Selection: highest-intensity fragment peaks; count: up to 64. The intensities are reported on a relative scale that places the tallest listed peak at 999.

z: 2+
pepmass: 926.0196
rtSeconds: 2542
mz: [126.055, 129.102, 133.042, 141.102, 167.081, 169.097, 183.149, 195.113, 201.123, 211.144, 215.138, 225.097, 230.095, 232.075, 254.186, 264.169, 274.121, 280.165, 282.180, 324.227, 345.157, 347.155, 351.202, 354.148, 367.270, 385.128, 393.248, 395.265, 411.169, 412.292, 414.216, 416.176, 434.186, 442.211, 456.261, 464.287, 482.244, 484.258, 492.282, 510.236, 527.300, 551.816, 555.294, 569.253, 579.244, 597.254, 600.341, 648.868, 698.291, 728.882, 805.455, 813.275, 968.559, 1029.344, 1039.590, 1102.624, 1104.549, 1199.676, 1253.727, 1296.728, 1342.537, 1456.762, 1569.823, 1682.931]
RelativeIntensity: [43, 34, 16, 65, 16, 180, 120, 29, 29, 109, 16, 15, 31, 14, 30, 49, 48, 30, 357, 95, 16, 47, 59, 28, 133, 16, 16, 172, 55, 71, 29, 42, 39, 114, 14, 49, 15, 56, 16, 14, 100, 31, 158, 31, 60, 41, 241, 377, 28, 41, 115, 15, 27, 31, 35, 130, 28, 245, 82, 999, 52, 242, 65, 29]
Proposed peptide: APIIC(cam)PPPSIPTFATLR (probable)
Modified residues: carbamidomethylation on C5
Elemental formula: C86H139N21O22S
Theoretical neutral mass: 1850.0124 Da
Mass error: +6.6 ppm
Bonds covered: 7 of 16
Source protein: Beta-2-glycoprotein 1 (APOH, P02749)
Organism: Homo sapiens
Residues whose order the peaks leave open: A1-P2, P8-I10, P11-R17
Matched peaks: y7 = 805.455, y10 = 1102.624, y10^2 = 551.816, y11 = 1199.676, y11^2 = 600.341, y12 = 1296.728, y12^2 = 648.868, y13 = 1456.762, y13^2 = 728.882, y15 = 1682.931, b2 = 169.097, b3 = 282.180, b4 = 395.265, b5 = 555.294, b3-H2O = 264.169, a2 = 141.102, a3 = 254.186, a4 = 367.270, a5 = 527.300, PI-CO internal = 183.149, PP internal = 195.113, SI internal = 201.123, PI internal = 211.144, TL internal = 215.138, IC(cam) internal = 274.121, PII internal = 324.227, PIIC(cam) internal = 484.258, PPPSI internal = 492.282, imm C(cam) = 133.042

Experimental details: The biological material was derived from Homo sapiens. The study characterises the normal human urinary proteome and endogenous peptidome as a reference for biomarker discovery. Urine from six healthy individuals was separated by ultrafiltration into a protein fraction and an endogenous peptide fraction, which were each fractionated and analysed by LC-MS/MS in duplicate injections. Conditions of this sample: material: urine; clinical group: healthy; extract: protein fraction (ultrafiltration retentate, digested); fraction: fraction 3-5; method: LC-MS/MS, Q Exactive. Which fragmentation method? HCD.